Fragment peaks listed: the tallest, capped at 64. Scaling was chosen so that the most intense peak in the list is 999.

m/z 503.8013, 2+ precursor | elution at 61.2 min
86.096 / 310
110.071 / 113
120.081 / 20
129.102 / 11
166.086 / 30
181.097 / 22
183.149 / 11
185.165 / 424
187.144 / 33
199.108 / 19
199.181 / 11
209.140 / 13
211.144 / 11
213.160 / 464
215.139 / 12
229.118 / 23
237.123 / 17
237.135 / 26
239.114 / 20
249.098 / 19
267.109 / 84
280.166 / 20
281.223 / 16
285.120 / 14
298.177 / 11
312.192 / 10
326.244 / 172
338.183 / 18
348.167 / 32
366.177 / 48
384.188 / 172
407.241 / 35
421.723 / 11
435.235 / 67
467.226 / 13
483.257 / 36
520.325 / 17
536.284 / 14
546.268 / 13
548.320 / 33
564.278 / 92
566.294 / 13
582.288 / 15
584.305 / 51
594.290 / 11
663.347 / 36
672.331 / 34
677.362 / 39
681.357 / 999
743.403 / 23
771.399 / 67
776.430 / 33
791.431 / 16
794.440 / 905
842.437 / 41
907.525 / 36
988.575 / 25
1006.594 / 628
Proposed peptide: VILPTVHEV (99%)
Modified residues: none; Molecular formula: C47H79N11O13; Monoisotopic mass: 1005.5859 Da; Precursor error: +2.1 ppm; Bond coverage: 6 of 8; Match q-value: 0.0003; Protein match: Protein DENND6A (DENND6A, Q8IWF6); Residues: 261-269; Organism: Homo sapiens; Measured neutral mass: 1005.588 Da; Residues the ladder does not order: H7-V9
Fragment annotation:
* 681.36 = y6
* 794.44 = y7
* 1006.59 = p
* 213.16 = b2
* 185.17 = a2
* 86.10 = imm(L/I)
* 326.24 = b3
* 384.19 = y3
* 110.07 = imm(H)
* 564.28 = PTVHE internal
* 267.11 = HE internal
* 435.24 = PTVH internal
* 584.31 = y5
* 366.18 = y3-H2O
* 907.53 = y8
* 663.35 = y6-H2O
* 483.26 = y4
* 776.43 = y7-H2O
* 237.14 = VH internal
* 229.12 = y2-H2O
* 181.10 = PT-H2O internal
* 239.11 = HE-CO internal
* 280.17 = PTV-H2O internal
* 249.10 = HE-H2O internal
* 199.11 = PT internal
* 338.18 = TVH internal
* 566.29 = y5-H2O
* 209.14 = VH-CO internal
* 467.23 = TVHE internal
* 183.15 = LP-CO internal
* 298.18 = PTV internal
* 211.14 = LP internal
* 312.19 = LPT internal

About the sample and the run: Sample from Homo sapiens. Conditions of this sample: run type: fraction series; strain: SK-N-MC expressing HLA-A*02:01; material: cells; health: Ewing sarcoma; treatment: untreated; extract: HLA class I peptides (bb7.2 immunoprecipitation); fraction: 1. Which protease was used? None; the peptides were measured undigested. Data acquired on Orbitrap Fusion.